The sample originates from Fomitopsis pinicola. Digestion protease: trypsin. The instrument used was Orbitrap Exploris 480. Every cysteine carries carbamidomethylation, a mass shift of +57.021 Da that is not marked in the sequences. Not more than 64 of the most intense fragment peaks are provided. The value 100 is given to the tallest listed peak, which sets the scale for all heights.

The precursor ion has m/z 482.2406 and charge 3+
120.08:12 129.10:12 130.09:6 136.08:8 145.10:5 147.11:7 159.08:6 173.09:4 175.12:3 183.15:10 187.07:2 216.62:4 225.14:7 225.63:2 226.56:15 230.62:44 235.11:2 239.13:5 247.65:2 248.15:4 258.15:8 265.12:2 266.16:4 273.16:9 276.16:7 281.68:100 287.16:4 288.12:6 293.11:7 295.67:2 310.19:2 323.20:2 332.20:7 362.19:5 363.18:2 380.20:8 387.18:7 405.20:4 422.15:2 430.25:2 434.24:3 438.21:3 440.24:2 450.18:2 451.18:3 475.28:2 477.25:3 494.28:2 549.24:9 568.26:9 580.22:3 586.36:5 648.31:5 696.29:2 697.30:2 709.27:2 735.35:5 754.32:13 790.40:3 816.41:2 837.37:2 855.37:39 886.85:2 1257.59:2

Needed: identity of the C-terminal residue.
Lysine (K)

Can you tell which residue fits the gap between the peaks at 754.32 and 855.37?
That is a gap of 101.05, so it matches threonine (T) (residue mass 101.05).

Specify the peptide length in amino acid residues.
Length: 12 residues.

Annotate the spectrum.
147.11 (y1), 276.16 (y2), 405.20 (y3), 568.26 (y4), 697.30 (y5), 754.32 (y6), 855.37 (y7), 266.16 (b2), 380.20 (b3), 477.25 (b4), 239.13 (b4 2+), 295.67 (b5 2+), 129.10 (y1-H2O), 130.09 (y1-NH3), 258.15 (y2-H2O), 387.18 (y3-H2O), 837.37 (y7-H2O), 248.15 (b2-H2O), 362.19 (b3-H2O), 363.18 (b3-NH3), 230.62 (b4-NH3 2+), 287.16 (b5-NH3 2+), 159.08 (int TG), 187.07 (int GE), 265.12 (int EY-CO), 288.12 (int TGE), 293.11 (int EY), 422.15 (int EYE), 451.18 (int TGEY), 136.08 (imm(Y))

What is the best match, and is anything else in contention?
#1 HKNPITGEYEEK | 99%

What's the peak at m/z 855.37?
m/z 855.37 is due to y7, that is, the last 7 residues (TGEYEEK), charge 1+.

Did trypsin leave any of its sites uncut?
Yes: after K2 (1 in all).

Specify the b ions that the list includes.
b2, b3, b4 and b5.